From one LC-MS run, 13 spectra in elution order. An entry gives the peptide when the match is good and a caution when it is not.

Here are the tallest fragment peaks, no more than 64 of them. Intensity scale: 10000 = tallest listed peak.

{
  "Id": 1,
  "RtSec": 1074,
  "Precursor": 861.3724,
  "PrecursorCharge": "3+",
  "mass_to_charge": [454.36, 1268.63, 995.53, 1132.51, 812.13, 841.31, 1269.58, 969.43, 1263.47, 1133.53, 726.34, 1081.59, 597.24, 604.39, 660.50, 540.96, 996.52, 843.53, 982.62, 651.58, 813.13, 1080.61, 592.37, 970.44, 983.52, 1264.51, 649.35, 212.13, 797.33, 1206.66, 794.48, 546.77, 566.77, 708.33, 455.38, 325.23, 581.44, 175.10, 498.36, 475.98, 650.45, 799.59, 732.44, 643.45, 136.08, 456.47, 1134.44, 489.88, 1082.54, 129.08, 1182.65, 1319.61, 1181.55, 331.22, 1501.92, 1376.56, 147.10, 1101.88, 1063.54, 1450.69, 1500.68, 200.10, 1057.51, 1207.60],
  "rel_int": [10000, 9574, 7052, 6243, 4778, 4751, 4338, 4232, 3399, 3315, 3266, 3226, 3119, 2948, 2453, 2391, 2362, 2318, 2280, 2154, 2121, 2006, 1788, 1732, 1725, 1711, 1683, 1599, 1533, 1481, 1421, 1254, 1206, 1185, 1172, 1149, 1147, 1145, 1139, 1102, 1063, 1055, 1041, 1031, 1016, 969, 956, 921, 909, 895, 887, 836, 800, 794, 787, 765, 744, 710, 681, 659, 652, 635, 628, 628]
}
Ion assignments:
136.08	imm. Y
175.10	y1
331.22	y2
498.36	b9^2
546.77	b10^2
566.77	y8^2
592.37	b5-NH3
597.24	y4
651.58	b12-H2O^2
660.50	b12^2
708.33	y5-H2O
726.34	y5
794.48	y12^2
841.31	y6
969.43	y7
970.44	y7+i
995.53	b9
996.52	b9+i
1081.59	y18^2
1132.51	y8
1133.53	y8+i
1206.66	b11
1207.60	b11+i
1263.47	y9
1264.51	y9+i
1319.61	b12
1376.56	y10
1450.69	b13
Interpretation: YRTTSSANNPNLMYQDEC(+47.98)DRR
Reliability: fairly high, 85%
Could also be: n/a
Modified residues: trioxidation on C18; Monoisotopic mass: 2581.0922 Da; Bonds covered: 12 of 20; Protein match: Probable ATP-dependent RNA helicase DDX17 (DDX17, Q92841); Organism: Homo sapiens

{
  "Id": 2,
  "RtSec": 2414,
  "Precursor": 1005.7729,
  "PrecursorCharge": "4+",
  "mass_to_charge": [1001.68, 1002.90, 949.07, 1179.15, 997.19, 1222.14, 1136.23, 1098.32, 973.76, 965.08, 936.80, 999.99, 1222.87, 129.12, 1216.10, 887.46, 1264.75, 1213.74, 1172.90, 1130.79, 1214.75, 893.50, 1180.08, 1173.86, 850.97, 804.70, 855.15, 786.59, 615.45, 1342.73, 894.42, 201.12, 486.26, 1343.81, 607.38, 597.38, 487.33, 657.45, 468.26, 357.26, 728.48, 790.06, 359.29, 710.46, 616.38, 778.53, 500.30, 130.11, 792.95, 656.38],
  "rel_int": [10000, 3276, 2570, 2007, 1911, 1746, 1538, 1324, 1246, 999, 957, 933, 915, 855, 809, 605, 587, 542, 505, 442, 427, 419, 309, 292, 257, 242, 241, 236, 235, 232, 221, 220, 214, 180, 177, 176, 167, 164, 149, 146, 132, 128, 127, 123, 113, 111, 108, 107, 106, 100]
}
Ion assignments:
201.12	b2
486.26	b5
786.59	b9
949.07	y19^2
1213.74	b13
1214.75	b13+i
1216.10	y36^3
Interpretation: VTTALGGSVLTGRTMHCHLDAPANAISVCRDAAQVVVAGR as its M+2 isotope
Reliability: fairly high, 90%
Could also be: n/a
Modified residues: none; Monoisotopic mass: 4017.0459 Da; Bonds covered: 6 of 39; Protein match: GATOR2 complex protein WDR24 (WDR24, Q96S15); Organism: Homo sapiens

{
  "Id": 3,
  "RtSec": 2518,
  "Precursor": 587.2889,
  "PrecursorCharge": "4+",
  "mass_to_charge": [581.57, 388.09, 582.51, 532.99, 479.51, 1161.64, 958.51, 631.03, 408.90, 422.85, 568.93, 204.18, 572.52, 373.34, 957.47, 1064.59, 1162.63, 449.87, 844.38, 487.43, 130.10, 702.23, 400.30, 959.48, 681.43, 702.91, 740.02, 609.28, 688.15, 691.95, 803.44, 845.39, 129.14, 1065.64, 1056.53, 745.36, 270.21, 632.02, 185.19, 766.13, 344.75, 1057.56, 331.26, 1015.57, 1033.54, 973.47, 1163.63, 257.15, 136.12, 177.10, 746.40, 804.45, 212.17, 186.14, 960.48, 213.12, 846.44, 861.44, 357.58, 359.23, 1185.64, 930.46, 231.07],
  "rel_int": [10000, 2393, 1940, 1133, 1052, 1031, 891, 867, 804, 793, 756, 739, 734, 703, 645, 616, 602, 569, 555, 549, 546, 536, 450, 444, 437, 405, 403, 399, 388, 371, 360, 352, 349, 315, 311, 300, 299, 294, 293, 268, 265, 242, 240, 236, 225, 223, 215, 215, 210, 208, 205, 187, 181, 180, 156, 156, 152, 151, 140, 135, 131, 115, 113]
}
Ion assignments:
129.14	y1-H2O
130.10	y1-NH3
204.18	y2
388.09	y12^3
408.90	b5^2
532.99	y11^2
581.57	y12^2
609.28	b3
631.03	y13^2
803.44	y8
804.45	y8+i
973.47	b7
1064.59	y11
1065.64	y11+i
1161.64	y12
1162.63	y12+i
1185.64	b9
Interpretation: LC(+305.07)SAHGVLVPGGFGVRGTEGK
Reliability: fairly high, 85%
Could also be: n/a
Modified residues: glutathionylation on C2; Monoisotopic mass: 2345.1256 Da; Bonds covered: 8 of 20; Protein match: CTP synthase 1 (CTPS1, P17812); Organism: Homo sapiens

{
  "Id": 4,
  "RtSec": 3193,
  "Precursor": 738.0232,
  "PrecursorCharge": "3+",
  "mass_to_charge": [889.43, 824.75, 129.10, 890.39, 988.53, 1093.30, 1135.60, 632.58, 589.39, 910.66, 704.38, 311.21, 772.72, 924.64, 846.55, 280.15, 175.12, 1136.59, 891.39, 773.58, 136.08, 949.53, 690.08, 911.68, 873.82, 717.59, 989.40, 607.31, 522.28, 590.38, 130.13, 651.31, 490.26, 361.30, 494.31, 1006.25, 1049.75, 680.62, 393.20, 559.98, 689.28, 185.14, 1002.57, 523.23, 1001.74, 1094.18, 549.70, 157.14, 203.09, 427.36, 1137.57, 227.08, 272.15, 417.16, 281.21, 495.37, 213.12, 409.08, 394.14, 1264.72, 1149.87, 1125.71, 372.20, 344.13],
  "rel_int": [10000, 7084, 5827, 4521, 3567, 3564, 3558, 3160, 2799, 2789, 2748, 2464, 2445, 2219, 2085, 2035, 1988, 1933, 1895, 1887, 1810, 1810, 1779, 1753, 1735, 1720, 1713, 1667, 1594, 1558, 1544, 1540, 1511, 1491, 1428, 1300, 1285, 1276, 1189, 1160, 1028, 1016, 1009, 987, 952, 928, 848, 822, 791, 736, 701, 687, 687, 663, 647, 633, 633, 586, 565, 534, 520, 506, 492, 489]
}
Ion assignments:
157.14	y1-H2O
175.12	y1
280.15	b2
344.13	y3-NH3
361.30	y3
393.20	b3
409.08	b10^3
490.26	y4
494.31	a4
522.28	b4
589.39	y5
632.58	y11^2
651.31	b5
704.38	y6
717.59	y13^2
889.43	y8
890.39	y8+i
910.66	y16^2
949.53	b8
988.53	y9
989.40	y9+i
1135.60	y10
1136.59	y10+i
Interpretation: KC(+47.98)LEEQGLKFVGQDVEGER
Reliability: fairly high, 90%
Could also be: n/a
Modified residues: trioxidation on C2; Monoisotopic mass: 2211.0478 Da; Bonds covered: 14 of 18; Protein match: CTP synthase 1 (CTPS1, P17812); Organism: Homo sapiens

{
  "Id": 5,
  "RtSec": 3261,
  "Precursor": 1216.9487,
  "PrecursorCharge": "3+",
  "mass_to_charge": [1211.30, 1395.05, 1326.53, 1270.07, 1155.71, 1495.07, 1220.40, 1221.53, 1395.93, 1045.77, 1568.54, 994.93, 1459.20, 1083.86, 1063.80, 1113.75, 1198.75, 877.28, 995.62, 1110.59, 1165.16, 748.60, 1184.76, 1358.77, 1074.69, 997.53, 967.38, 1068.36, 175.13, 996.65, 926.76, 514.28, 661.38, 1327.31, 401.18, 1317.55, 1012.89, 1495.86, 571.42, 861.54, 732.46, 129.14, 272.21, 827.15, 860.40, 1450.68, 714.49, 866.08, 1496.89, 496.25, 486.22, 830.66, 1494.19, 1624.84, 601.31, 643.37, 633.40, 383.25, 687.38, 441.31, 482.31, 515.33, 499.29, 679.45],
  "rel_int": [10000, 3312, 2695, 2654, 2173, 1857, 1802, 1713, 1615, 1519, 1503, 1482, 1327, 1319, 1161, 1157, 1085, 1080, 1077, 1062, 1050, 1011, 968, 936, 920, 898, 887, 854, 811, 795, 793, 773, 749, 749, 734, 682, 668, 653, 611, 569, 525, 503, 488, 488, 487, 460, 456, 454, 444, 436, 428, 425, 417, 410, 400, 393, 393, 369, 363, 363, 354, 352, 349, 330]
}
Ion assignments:
175.13	y1
272.21	b3
383.25	b4-H2O
401.18	b4
441.31	y3
496.25	b5-H2O
499.29	b9^2
514.28	b5
515.33	b5+i
633.40	a6
643.37	b6-H2O
661.38	b6
714.49	b7-H2O
732.46	b7
748.60	y13^2
830.66	b15^2
860.40	b8
877.28	y15^2
926.76	y16^2
994.93	y17^2
997.53	b9
1012.89	b18^2
1045.77	y27^3
1063.80	y18^2
1068.36	b19-H2O^2
1074.69	y10
1110.59	b10
1155.71	y30^3
1220.40	y21^2
1270.07	y22^2
1326.53	y23^2
1358.77	y12
1395.05	y24^2
1459.20	y25^2
1494.19	y26^2
1624.84	y14
Interpretation: SPSELFAQHIVTIVHHVKEHHFGSSGMTLHER as its M+1 isotope
Reliability: high, 99%
Could also be: n/a
Modified residues: none; Monoisotopic mass: 3646.8216 Da; Bonds covered: 20 of 31; Protein match: Thyroid hormone receptor-associated protein 3 (THRAP3, Q9Y2W1); Organism: Homo sapiens

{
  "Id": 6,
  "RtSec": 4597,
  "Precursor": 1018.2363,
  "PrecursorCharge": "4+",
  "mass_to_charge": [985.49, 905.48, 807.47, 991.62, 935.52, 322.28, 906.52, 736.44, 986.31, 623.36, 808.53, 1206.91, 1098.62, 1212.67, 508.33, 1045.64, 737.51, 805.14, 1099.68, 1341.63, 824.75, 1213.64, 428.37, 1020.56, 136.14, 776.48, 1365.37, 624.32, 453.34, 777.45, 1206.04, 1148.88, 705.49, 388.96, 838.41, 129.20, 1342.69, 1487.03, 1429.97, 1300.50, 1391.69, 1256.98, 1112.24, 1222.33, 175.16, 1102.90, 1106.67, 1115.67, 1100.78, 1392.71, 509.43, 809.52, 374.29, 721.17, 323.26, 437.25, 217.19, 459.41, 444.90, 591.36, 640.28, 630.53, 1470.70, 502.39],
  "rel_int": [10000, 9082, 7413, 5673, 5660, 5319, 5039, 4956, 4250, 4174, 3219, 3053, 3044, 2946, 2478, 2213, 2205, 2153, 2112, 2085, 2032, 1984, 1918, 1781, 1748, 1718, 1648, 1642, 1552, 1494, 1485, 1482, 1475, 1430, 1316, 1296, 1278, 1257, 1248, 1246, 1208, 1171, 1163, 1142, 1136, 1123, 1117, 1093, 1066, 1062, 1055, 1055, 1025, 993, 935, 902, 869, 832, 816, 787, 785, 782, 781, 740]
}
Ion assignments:
129.20	a1
136.14	imm. Y
175.16	y1
322.28	y2
388.96	b7^2
428.37	b4
437.25	y3
453.34	b8^2
508.33	y4
509.43	y4+i
591.36	b5
623.36	y5
624.32	y5+i
705.49	b6
736.44	y6
737.51	y6+i
776.48	b7
807.47	y7
808.53	y7+i
824.75	b14^2
838.41	b22^3
905.48	b8
906.52	b8+i
935.52	y8
991.62	b26^3
1045.64	b27^3
1098.62	y9
1099.68	y9+i
1112.24	b29^3
1115.67	b10
1148.88	b20^2
1212.67	y10
1213.64	y10+i
1256.98	b22^2
1300.50	b23^2
1341.63	y11
1342.69	y11+i
1391.69	b12
1392.71	b12+i
1470.70	y12
Interpretation: RGVDYNAEIPFEKKPALGFYDTSEENYQALDADFR as its M+1 isotope
Reliability: fairly high, 90%
Could also be: RGVDYNAEIPFEKKPALGFYDTSEEN(+0.98)YQALDADFR, very low, 5%
Modified residues: none; Monoisotopic mass: 4067.9177 Da; Bonds covered: 22 of 34; Protein match: Cell division cycle 5-like protein (CDC5L, Q99459); Organism: Homo sapiens

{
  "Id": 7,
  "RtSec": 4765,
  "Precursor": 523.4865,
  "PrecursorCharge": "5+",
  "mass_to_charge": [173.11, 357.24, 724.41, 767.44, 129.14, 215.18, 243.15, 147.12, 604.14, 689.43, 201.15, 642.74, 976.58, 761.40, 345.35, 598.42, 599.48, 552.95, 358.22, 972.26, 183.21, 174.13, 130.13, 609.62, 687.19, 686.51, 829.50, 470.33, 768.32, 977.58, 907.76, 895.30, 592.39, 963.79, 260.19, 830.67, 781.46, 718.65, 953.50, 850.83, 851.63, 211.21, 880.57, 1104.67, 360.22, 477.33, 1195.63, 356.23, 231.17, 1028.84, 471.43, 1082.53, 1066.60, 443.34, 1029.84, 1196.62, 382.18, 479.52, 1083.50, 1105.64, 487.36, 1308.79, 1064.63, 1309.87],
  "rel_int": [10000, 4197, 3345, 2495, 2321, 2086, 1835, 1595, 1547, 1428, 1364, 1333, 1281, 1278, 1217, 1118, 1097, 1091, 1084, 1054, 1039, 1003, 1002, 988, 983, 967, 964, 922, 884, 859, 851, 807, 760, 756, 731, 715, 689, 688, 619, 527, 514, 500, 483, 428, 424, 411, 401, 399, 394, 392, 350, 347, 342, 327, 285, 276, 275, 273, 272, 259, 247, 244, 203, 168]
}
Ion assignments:
129.14	y1-H2O
147.12	y1
173.11	a2
183.21	b2-H2O
201.15	b2
243.15	y2-NH3
260.19	y2
357.24	y3
358.22	y3+i
443.34	b4
470.33	y4
471.43	y4+i
552.95	y9^2
609.62	y10^2
642.74	y16^3
686.51	y17^3
689.43	b12-H2O^2
724.41	y18^3
767.44	y19^3
829.50	y7
895.30	y15^2
963.79	y16^2
976.58	y8
977.58	y8+i
1064.63	b9-NH3
1104.67	y9
1105.64	y9+i
Interpretation: SILEIMHKEAQDIKFTEEIPLK as its M+1 isotope
Reliability: high, 99%
Could also be: n/a
Modified residues: none; Monoisotopic mass: 2611.3931 Da; Bonds covered: 14 of 21; Protein match: Insulin-like growth factor 2 mRNA-binding protein 3 (IGF2BP3, O00425); Organism: Homo sapiens

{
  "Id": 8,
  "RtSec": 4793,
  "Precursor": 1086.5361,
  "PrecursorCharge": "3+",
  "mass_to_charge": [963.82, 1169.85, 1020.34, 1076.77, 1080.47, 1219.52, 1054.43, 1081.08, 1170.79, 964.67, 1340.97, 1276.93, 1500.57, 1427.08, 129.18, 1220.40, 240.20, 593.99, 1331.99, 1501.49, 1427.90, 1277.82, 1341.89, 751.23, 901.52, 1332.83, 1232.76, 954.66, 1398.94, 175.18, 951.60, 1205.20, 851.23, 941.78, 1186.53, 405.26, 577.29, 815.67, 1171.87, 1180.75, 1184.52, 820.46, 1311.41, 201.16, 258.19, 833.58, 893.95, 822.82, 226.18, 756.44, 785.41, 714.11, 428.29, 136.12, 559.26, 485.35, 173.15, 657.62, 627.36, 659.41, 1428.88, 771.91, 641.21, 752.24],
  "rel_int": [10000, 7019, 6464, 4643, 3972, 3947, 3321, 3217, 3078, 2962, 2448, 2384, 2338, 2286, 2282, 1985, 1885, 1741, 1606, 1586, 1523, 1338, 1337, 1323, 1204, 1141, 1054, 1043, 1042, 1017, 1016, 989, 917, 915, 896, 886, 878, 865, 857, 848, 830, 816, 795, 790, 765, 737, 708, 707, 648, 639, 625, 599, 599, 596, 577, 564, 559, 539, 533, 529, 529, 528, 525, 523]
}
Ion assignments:
175.18	y1
240.20	b2-H2O
258.19	b2
405.26	b3
559.26	b5-H2O
577.29	b5
593.99	y11^2
751.23	y13^2
785.41	y7-NH3
815.67	y14^2
820.46	b7
851.23	y15^2
901.52	b8-H2O
963.82	y17^2
1020.34	y18^2
1076.77	y19^2 or b18-NH3^2
1080.47	parent-H2O^3
1169.85	y20^2
1186.53	y11
1219.52	y21^2
1276.93	y22^2 or b22-NH3^2
1340.97	y23^2
1398.94	y24^2
1427.08	y25^2
1500.57	y26^2
Interpretation: EKFGDQDVWILPQAEWQ(+0.98)PGETLRGTAER
Reliability: medium, 70%
Could also be: EKFGDQDVWILPQ(+0.98)AEWQPGETLRGTAER, very low, 15%
Protein match: Large ribosomal subunit protein mL46 (MRPL46, Q9H2W6); Organism: Homo sapiens

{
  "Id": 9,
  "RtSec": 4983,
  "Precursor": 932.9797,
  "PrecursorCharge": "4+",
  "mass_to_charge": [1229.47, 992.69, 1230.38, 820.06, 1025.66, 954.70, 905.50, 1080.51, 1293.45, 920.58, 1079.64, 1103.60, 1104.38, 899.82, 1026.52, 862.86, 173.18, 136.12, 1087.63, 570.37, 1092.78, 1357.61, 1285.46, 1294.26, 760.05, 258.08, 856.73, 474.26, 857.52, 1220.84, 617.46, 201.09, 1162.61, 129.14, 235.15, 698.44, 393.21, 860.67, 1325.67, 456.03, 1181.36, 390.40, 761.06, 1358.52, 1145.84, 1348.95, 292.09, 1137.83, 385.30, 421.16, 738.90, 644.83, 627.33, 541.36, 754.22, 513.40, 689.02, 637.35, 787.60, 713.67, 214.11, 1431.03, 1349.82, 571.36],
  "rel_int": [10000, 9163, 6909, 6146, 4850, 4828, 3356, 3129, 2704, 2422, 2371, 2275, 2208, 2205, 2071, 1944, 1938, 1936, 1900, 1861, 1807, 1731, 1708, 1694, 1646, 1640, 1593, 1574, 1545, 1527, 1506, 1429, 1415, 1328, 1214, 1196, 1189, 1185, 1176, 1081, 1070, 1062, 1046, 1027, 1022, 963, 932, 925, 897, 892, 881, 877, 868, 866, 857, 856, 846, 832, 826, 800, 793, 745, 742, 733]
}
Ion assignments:
136.12	imm. Y
173.18	a2
201.09	b2
258.08	b3
385.30	y3
393.21	a4
421.16	b4
456.03	y8^2
474.26	b5-H2O
513.40	y4
570.37	y5
571.36	y5+i
637.35	b6-H2O
698.44	y6
754.22	b7
760.05	y13^2
787.60	y21^3
820.06	y22^3
905.50	y24^3
1025.66	y9
1026.52	y9+i
1087.63	y19^2
1103.60	y29^3
1229.47	y22^2
1293.45	y23^2
1357.61	y24^2
1431.03	y25^2
Interpretation: SLGYAYVNFQQPADAERALDTMNFDVIKGKPIR as its M+1 isotope
Reliability: high, 98%
Could also be: n/a
Modified residues: none; Monoisotopic mass: 3726.8828 Da; Bonds covered: 17 of 32; Protein match: Polyadenylate-binding protein 4 (PABPC4, Q13310); Organism: Homo sapiens

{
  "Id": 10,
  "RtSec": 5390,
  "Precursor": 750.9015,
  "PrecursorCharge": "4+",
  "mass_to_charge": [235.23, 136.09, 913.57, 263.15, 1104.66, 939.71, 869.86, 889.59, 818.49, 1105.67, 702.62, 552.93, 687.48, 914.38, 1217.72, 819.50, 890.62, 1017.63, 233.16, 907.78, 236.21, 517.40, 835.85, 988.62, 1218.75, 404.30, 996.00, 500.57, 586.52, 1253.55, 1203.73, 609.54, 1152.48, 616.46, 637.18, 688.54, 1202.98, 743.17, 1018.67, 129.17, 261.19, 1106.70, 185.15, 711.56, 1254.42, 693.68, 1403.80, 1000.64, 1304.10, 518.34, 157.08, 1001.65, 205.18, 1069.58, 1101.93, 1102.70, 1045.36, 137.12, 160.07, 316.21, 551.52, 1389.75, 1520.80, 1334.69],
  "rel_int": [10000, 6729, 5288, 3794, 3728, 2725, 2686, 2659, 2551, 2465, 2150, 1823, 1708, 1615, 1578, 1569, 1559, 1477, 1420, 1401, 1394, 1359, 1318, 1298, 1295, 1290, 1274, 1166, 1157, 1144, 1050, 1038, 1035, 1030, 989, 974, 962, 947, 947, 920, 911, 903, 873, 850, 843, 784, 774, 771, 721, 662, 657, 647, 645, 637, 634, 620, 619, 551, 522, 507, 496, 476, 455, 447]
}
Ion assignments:
129.17	y1-H2O
136.09	imm. Y
235.23	a2
263.15	b2
404.30	y3
517.40	y4
552.93	y10^2
609.54	y11^2
616.46	y5
687.48	y6
688.54	y6+i
693.68	y13-H2O^2
702.62	y13^2
818.49	y7
819.50	y7+i
835.85	y23^3
869.86	y24^3
889.59	y8
890.62	y8+i
913.57	y25^3
939.71	b17-H2O^2
1000.64	y9-NH3
1017.63	y9
1018.67	y9+i
1045.36	y19^2
1101.93	y20^2
1104.66	y10
1105.67	y10+i
1152.48	y21^2
1202.98	y22^2
1217.72	y11
1218.75	y11+i
1253.55	y23^2
1304.10	y24^2
1403.80	y13
Interpretation: YVMTTTTLERTEGLSVLSQAMAVIKEK as its M+1 isotope
Reliability: high, 99%
Could also be: n/a
Modified residues: none; Monoisotopic mass: 2998.5719 Da; Bonds covered: 17 of 26; Protein match: Eukaryotic translation initiation factor 2 subunit 1 (EIF2S1, P05198); Organism: Homo sapiens

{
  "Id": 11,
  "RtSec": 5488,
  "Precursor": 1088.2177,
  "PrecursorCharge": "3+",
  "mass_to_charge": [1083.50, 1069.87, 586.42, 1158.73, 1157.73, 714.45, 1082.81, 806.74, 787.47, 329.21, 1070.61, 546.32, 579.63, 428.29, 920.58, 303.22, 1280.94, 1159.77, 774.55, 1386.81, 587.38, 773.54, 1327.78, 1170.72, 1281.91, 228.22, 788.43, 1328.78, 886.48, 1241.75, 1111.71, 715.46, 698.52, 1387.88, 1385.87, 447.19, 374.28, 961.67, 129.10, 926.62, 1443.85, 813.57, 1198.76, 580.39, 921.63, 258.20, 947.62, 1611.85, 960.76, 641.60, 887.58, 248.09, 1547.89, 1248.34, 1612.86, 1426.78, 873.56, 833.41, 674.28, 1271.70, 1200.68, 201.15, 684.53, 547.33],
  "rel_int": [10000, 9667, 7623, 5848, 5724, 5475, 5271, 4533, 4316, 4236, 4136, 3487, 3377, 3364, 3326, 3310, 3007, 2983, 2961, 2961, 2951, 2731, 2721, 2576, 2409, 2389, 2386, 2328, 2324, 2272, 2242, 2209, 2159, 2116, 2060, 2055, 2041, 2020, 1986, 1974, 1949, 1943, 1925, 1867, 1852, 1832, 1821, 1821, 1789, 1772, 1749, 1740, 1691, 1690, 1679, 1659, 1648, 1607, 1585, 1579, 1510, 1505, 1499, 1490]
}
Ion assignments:
129.10	y1-H2O
258.20	y2-NH3
374.28	y3
774.55	y7
873.56	y8
947.62	b9-NH3
960.76	y9
1158.73	y11
1159.77	y11+i
1271.70	y12-H2O or b26-H2O^2
1280.94	b26^2
1386.81	y13
1387.88	y13+i
1426.78	y14-NH3
1443.85	y14
Interpretation: NYTQEASLGALQNLTAGSGPMPTSVAQ(+0.98)TVVQK
Reliability: low, 45%
Could also be: n/a

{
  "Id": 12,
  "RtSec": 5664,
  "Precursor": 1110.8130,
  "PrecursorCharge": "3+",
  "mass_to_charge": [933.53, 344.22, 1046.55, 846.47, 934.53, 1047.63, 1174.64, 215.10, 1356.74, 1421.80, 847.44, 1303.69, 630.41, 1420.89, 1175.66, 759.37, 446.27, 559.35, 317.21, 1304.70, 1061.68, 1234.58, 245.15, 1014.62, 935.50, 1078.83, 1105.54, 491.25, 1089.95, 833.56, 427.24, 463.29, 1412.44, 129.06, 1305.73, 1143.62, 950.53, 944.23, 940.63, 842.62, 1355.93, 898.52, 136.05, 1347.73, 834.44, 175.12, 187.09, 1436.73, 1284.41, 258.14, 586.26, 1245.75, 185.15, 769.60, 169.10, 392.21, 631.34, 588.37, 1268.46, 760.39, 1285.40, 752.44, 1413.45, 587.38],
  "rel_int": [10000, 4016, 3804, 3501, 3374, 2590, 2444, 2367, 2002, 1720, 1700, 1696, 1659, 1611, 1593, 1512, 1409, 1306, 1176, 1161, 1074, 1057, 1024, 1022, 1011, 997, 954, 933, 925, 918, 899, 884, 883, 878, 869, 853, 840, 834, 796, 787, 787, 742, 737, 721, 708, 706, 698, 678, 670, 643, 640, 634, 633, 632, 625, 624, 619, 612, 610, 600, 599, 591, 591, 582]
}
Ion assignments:
136.05	imm. Y
175.12	y1
187.09	a2
215.10	b2
317.21	y3
344.22	b3
446.27	y4
463.29	a4
491.25	b4
559.35	y5
588.37	b5
630.41	y6
631.34	y6+i
759.37	y7
760.39	y7+i
846.47	y8
847.44	y8+i
933.53	y9
934.53	y9+i
1014.62	y18^2 or b15^2
1046.55	y10
1047.63	y10+i
1078.83	b16^2
1174.64	y11
1175.66	y11+i
1303.69	y12
1304.70	y12+i
1420.89	y23^2
Interpretation: VDEFPLC(+305.07)GHMVSDEYEQLSSEALEAAR
Reliability: medium, 75%
Could also be: n/a

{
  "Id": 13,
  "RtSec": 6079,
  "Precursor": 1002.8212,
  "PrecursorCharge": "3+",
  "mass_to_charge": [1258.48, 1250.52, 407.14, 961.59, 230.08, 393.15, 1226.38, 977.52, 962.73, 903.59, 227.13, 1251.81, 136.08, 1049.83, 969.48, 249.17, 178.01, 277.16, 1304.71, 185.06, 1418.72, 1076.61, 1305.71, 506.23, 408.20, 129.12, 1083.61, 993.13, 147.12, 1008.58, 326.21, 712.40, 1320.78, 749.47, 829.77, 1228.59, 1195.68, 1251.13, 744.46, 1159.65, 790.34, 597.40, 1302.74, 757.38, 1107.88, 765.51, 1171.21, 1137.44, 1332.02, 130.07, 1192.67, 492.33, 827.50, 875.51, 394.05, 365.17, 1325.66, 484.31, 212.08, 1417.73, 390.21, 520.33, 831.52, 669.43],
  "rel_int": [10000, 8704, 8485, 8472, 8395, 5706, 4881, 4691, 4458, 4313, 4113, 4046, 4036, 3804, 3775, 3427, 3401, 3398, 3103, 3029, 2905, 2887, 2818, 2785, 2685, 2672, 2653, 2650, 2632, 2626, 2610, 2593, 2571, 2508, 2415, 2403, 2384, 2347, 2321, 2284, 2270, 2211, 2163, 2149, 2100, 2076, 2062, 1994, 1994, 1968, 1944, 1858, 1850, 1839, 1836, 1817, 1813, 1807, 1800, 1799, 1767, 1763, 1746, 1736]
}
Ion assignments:
129.12	y1-H2O
136.08	imm. Y
147.12	y1
212.08	b2-H2O
230.08	b2
365.17	a3
393.15	b3
394.05	b3+i
492.33	b4
520.33	y4
749.47	y6
961.59	y8
962.73	y8+i
1008.58	y17^2
1076.61	y9
1137.44	y20^2
1171.21	b21-H2O^2
1192.67	y21-H2O^2
1258.48	y22^2
1304.71	y11
1305.71	y11+i
1417.73	y12
Interpretation: DNYVP(+15.99)EVSALDQEIIEVDPDTKEMLK
Reliability: low, 60%
Could also be: DNYVPEVSALDQEIIEVDPDTKEM(+15.99)LK, very low, 10%

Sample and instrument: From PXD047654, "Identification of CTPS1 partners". Sample organism: Homo sapiens. The sample: strain: HEK293T; material: cells; extract: GFP-Trap immunoprecipitate, on-bead tryptic digest. The protein sample was treated with trypsin for digestion. The spectra come from Orbitrap Fusion, and fragmentation was by HCD. Fragments were measured at unit resolution, so match them within 0.5 m/z.